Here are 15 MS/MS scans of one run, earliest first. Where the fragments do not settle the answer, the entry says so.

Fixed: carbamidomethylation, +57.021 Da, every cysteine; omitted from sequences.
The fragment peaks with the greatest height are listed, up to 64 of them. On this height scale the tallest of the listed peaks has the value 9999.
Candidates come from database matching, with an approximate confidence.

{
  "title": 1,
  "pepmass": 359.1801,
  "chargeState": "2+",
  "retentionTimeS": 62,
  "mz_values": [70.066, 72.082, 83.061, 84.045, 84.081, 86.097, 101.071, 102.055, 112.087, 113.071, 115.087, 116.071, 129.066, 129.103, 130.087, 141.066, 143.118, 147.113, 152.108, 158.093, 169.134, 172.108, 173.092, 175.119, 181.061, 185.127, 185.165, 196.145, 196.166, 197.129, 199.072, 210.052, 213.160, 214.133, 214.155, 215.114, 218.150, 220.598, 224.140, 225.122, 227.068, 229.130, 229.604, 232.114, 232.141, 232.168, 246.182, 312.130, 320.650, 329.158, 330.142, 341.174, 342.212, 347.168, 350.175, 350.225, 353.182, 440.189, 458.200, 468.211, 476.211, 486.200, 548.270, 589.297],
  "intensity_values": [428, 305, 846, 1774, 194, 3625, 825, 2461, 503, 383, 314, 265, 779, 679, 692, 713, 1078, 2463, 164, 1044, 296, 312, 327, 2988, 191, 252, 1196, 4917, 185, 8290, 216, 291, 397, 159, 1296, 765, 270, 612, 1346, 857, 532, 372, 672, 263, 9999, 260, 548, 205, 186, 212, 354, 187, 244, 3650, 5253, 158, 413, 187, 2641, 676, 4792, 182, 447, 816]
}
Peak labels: none made
Possible peptides: unassigned
Measured neutral mass: 716.346 Da

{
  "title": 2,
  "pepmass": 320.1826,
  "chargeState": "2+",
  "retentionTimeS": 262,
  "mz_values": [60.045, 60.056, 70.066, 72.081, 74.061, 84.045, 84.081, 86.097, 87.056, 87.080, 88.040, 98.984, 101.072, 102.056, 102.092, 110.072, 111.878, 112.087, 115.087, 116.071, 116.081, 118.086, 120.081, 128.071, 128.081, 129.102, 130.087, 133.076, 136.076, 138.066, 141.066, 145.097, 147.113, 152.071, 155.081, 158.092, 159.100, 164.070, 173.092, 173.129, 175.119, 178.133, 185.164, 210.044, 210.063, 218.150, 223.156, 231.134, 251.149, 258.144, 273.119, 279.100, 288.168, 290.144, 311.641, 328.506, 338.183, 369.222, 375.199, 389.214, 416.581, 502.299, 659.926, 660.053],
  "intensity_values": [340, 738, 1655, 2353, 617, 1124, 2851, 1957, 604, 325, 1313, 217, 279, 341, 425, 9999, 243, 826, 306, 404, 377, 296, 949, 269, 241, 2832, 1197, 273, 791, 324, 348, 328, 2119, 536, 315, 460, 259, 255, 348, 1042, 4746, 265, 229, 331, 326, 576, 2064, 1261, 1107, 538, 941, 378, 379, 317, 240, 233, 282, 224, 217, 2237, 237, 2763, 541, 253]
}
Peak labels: none made
Possible peptides: not identified
Measured neutral mass: 638.351 Da

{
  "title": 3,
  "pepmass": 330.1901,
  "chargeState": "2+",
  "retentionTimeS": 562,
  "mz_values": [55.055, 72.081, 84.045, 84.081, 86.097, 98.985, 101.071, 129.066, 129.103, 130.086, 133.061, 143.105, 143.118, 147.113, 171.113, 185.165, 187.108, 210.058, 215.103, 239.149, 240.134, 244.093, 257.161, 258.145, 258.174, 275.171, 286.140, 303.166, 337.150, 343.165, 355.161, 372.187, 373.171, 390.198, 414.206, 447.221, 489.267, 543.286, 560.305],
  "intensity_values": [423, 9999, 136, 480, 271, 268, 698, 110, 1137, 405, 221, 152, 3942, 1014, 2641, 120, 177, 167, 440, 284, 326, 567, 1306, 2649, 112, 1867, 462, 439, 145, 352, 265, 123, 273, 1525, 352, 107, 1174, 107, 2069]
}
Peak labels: none made
Possible peptides: unassigned
Measured neutral mass: 658.366 Da

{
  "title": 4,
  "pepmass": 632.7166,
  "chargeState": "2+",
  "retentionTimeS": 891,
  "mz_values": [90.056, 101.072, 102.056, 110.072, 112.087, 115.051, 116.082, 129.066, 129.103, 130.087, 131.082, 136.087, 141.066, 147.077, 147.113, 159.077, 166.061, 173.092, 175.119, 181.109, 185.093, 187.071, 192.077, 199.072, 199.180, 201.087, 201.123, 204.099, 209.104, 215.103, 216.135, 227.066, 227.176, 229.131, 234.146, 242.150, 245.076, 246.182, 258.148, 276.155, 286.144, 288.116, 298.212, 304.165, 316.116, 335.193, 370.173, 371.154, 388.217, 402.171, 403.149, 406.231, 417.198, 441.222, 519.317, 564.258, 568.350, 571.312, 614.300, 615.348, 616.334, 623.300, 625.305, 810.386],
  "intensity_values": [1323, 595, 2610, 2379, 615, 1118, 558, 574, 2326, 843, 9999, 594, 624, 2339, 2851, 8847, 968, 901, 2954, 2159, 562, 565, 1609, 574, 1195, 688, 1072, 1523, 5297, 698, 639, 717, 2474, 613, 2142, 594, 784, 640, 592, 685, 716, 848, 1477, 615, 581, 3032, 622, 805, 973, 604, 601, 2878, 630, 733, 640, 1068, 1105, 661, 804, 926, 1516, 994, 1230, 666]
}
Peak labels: none made
Possible peptides: no peptide assigned
Measured neutral mass: 1263.419 Da

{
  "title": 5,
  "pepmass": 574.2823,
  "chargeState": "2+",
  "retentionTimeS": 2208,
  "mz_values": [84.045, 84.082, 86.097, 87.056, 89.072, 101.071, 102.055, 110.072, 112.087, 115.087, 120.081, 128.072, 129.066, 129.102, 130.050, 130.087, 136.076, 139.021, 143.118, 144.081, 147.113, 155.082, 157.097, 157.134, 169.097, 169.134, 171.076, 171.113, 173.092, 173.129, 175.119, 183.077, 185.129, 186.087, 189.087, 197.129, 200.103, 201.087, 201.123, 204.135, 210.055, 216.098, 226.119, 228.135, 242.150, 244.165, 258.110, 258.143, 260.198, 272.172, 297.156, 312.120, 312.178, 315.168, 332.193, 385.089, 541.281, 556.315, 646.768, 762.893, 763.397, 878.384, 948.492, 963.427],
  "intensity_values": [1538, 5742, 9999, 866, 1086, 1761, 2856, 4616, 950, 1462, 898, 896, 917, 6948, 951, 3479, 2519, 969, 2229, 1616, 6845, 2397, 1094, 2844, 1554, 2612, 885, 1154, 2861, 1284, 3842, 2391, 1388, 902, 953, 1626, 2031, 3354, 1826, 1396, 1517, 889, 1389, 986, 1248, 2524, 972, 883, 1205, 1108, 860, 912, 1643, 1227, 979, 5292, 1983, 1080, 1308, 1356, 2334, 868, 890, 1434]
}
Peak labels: none made
Possible peptides: not identified
Measured neutral mass: 1146.550 Da

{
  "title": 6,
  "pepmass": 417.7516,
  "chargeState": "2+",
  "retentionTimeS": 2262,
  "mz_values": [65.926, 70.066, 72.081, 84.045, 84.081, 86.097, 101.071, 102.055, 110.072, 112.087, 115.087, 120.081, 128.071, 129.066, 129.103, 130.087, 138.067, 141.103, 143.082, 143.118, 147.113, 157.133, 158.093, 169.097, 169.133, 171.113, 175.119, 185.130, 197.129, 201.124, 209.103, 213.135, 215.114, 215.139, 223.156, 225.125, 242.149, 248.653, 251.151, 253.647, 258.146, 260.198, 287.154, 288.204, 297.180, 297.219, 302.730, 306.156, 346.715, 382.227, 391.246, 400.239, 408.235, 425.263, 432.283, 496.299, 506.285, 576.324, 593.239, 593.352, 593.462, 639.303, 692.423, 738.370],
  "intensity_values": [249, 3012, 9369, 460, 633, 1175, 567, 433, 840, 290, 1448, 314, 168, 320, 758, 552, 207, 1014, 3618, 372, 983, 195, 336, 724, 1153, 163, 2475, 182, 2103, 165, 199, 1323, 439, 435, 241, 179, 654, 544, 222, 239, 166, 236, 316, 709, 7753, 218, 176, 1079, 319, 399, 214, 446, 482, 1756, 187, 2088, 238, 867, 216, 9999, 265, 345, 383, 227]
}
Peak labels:
ion	m/z
y1 +R	175.119
y2 +L	288.204
y3 +H	425.263
y4 +A	496.299
y4++	248.653
y5 +P	593.352
y5++	297.180
b2 +QL	242.149
y1-NH3	158.093
y3-NH3	408.235
y5-NH3	576.324
b2-NH3	225.125
a1	101.071
internal PA-CO	141.103
internal PA	169.097
internal AH	209.103
internal HL-CO	223.156
internal HL	251.151
internal PAH	306.156
Imm-P	70.066
Imm-Q-NH3	84.045
Imm-L/I	86.097
Imm-H	110.072
Imm-R-NH3	112.087
Possible peptides:
- QLPAHLR	unlikely, 35%
- QLAPHLR	unlikely, 5%
Measured neutral mass: 833.489 Da

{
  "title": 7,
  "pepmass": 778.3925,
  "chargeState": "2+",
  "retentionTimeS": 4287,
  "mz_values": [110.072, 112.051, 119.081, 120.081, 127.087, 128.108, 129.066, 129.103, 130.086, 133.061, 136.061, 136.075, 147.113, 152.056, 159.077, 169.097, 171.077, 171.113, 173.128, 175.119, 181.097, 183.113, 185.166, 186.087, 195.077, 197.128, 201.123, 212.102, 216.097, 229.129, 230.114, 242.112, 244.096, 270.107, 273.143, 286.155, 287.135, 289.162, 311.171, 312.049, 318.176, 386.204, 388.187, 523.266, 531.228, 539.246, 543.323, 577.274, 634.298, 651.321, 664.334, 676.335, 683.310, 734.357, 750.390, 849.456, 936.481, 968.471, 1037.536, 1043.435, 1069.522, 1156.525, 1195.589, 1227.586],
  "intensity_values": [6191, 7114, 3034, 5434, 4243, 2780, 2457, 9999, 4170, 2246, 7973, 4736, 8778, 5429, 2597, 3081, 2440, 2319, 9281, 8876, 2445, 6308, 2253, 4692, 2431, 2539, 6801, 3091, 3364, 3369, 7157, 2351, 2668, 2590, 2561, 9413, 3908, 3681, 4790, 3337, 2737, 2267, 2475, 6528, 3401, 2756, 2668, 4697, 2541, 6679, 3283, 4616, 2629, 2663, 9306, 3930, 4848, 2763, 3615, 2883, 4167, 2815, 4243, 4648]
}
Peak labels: none made
Possible peptides: unidentified
Measured neutral mass: 1554.770 Da

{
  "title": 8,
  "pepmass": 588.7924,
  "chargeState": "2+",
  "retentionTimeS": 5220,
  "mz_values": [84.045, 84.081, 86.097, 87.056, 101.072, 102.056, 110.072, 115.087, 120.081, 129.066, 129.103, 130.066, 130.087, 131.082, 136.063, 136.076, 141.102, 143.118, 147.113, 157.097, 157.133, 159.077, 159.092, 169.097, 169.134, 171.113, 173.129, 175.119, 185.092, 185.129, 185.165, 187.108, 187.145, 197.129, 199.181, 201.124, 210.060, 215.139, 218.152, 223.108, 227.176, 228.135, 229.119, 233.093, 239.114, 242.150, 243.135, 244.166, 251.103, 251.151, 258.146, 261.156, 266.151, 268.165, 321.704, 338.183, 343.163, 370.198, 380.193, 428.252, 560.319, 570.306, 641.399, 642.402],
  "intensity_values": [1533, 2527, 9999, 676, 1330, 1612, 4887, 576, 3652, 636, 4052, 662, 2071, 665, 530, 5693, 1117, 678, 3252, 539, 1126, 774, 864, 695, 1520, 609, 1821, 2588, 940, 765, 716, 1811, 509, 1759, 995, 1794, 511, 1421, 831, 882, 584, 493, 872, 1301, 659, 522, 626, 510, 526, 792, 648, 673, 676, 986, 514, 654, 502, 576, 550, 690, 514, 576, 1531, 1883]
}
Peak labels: none made
Possible peptides: no reliable match
Measured neutral mass: 1175.570 Da

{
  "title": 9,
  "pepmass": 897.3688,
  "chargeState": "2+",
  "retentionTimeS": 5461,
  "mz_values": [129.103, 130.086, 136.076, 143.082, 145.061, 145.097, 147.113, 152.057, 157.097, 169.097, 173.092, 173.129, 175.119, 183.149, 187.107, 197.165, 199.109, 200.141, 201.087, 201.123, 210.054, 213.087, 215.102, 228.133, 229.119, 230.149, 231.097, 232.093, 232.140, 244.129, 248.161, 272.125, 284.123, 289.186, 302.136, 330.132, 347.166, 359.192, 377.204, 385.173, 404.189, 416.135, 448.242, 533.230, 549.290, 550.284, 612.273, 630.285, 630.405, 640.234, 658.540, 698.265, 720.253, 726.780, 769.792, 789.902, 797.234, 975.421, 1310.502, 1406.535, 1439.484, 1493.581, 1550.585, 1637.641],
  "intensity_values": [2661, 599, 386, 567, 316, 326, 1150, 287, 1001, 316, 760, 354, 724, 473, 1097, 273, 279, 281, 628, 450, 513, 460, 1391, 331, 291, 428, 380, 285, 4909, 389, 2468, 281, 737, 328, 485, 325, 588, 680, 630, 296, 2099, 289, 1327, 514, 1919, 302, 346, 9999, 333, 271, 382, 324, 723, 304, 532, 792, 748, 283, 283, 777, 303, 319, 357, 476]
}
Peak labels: none made
Possible peptides: no confident match
Measured neutral mass: 1792.723 Da

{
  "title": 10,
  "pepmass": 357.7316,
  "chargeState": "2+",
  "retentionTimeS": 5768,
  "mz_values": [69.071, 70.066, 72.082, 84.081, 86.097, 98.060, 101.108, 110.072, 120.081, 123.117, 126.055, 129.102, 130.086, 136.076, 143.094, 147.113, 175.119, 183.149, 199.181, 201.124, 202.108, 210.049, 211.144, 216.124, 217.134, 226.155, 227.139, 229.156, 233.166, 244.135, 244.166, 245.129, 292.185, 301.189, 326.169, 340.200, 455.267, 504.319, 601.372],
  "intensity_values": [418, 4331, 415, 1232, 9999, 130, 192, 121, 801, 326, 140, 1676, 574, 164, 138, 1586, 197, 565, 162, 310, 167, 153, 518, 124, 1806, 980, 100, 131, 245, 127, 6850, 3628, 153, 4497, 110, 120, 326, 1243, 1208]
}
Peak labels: none made
Possible peptides: not identified
Measured neutral mass: 713.449 Da

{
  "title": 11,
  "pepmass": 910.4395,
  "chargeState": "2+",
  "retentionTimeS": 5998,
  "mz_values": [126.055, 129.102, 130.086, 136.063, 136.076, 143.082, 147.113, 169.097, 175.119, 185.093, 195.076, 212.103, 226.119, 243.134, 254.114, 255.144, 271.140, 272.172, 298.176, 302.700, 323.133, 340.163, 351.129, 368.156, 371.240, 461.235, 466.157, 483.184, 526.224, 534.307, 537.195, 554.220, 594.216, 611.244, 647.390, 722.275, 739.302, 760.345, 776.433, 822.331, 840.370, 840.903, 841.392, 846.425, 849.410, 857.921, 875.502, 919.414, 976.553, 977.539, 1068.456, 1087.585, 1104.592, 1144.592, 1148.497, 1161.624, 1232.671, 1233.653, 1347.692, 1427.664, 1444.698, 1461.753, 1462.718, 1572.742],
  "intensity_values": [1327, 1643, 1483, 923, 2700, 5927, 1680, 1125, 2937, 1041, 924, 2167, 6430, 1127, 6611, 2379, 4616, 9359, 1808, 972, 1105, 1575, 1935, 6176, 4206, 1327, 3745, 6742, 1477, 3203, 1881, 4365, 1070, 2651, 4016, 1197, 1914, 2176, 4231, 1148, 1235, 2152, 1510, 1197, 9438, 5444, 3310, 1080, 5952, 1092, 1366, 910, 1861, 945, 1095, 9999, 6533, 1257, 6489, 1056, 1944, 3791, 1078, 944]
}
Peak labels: none made
Possible peptides: no peptide assigned
Measured neutral mass: 1818.864 Da

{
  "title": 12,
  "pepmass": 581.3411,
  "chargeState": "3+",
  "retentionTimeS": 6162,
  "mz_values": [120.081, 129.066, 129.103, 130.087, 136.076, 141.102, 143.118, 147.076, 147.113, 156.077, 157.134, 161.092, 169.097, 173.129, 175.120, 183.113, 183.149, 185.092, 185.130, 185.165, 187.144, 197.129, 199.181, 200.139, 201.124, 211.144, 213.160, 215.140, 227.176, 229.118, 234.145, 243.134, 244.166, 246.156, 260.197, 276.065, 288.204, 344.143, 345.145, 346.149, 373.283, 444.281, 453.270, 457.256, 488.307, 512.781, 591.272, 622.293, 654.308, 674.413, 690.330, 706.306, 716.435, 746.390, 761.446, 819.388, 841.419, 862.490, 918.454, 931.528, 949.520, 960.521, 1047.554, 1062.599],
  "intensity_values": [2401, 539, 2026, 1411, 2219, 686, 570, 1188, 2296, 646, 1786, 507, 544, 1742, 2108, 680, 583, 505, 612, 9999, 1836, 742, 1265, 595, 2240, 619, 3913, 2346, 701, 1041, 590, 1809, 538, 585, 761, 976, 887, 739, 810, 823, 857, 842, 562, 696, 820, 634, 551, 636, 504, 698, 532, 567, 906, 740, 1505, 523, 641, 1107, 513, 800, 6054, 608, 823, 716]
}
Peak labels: none made
Possible peptides: unassigned
Measured neutral mass: 1741.001 Da

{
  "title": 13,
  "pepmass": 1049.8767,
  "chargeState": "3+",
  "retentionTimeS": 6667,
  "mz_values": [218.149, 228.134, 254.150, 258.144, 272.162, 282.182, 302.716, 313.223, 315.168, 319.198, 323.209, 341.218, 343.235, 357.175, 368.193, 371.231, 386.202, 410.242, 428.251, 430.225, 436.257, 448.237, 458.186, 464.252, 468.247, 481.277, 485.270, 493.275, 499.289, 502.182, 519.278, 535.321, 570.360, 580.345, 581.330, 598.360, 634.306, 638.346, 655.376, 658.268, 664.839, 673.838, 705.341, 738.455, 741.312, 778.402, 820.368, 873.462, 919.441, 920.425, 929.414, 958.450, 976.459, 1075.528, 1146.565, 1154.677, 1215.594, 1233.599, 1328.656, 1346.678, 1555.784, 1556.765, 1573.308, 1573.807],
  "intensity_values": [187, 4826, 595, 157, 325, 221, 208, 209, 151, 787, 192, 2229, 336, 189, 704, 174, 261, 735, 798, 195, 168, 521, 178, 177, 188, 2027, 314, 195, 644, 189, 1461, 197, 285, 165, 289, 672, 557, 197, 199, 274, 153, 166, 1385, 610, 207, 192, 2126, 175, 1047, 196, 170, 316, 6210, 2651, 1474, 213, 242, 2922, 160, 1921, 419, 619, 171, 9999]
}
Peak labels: none made
Possible peptides: unassigned
Measured neutral mass: 3146.608 Da

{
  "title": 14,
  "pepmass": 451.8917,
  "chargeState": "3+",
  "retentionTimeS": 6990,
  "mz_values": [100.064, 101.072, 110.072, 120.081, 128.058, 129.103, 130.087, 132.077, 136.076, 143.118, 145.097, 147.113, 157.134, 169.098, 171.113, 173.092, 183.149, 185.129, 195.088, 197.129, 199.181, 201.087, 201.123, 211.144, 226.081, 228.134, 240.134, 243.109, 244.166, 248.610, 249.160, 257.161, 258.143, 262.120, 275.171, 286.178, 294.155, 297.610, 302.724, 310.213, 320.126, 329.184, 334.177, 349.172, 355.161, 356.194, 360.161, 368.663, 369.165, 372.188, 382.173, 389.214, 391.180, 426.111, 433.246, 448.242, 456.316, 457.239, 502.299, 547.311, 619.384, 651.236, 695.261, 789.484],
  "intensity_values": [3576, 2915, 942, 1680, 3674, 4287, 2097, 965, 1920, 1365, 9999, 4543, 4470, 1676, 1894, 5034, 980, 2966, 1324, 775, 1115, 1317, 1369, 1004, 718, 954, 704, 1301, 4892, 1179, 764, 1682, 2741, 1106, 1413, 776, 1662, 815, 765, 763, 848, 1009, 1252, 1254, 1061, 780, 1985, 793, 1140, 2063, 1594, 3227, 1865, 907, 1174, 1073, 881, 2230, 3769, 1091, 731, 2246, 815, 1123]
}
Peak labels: none made
Possible peptides: unassigned
Measured neutral mass: 1352.653 Da

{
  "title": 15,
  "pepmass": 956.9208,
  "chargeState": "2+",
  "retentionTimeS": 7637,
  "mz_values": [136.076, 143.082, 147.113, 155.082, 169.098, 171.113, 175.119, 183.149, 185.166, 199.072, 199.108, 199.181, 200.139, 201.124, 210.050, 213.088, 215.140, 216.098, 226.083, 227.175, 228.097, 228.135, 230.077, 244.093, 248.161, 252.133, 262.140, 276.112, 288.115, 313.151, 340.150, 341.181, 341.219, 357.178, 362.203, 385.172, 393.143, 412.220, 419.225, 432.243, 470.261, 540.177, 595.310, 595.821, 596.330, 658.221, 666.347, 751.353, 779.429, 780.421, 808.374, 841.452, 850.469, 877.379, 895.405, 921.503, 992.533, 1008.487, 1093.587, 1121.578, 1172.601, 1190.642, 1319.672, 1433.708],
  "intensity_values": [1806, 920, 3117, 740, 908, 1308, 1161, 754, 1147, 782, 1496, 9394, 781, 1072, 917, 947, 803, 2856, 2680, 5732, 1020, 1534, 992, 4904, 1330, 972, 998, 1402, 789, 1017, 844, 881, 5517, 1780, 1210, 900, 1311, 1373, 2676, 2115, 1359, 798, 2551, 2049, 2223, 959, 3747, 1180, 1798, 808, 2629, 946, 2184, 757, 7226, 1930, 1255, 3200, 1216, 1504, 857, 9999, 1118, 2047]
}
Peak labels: none made
Possible peptides: no peptide assigned
Measured neutral mass: 1911.827 Da

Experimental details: Organisms in this study: Caenorhabditis elegans and Homo sapiens. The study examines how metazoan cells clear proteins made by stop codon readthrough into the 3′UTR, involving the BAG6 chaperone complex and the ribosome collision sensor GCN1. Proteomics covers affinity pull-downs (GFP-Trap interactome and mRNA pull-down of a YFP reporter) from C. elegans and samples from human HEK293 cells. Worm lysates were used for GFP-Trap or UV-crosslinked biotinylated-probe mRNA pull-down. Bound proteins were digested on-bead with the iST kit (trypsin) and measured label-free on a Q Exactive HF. The peptides come from proteins digested with trypsin. These are HCD spectra acquired on Q Exactive HF.